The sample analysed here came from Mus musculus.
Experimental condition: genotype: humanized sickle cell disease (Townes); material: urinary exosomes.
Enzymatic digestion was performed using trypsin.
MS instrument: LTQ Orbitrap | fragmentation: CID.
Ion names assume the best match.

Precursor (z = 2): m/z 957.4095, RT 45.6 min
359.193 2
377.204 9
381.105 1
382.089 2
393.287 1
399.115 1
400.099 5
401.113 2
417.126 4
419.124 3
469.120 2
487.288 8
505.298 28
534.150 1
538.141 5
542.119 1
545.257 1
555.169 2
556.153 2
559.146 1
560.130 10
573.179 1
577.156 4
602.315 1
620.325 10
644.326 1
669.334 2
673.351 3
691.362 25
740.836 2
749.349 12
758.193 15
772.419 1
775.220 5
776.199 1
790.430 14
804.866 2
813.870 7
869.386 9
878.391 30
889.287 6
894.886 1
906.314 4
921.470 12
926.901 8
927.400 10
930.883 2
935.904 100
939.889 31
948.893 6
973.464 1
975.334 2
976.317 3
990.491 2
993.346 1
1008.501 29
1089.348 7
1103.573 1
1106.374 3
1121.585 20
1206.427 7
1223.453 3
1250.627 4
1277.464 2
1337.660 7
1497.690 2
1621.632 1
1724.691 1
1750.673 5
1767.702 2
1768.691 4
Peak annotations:
- 878.391: y15^2
- 1008.501: y9
- 505.298: y4
- 691.362: y6
- 1121.585: y10
- 790.430: y7
- 749.349: y13^2
- 921.470: y8
- 620.325: y5
- 869.386: y15-H2O^2
- 377.204: y3
- 487.288: y4-H2O
- 1337.660: y12
- 813.870: y14^2
- 948.893: precursor-NH3^2
- 775.220: b6-H2O
- 1750.673: b15-NH3
- 1250.627: y11
- 577.156: b4
- 417.126: b3
- 906.314: b7
- 1223.453: b10
- 1106.374: b9-H2O
- 673.351: y6-H2O
- 419.124: int EEC[+57.0215]
- 804.866: y14-H2O^2
- 975.334: b8-H2O
- 669.334: y12^2
- 359.193: y3-H2O
- 990.491: y9-H2O
- 1767.702: b15
- 740.836: y13-NH3^2
- 401.113: int EEC[+57.0215]-H2O
- 1497.690: y13
- 993.346: b8
- 1103.573: y10-H2O
- 399.115: b3-H2O
- 559.146: b4-H2O
- 1621.632: b14-NH3
- 772.419: y7-H2O
- 602.315: y5-H2O
Peptide call: [+43.0058]-DEEC[+57.0215]SELSMVADKTEK, 0.40
Observed mass: 1912.804 Da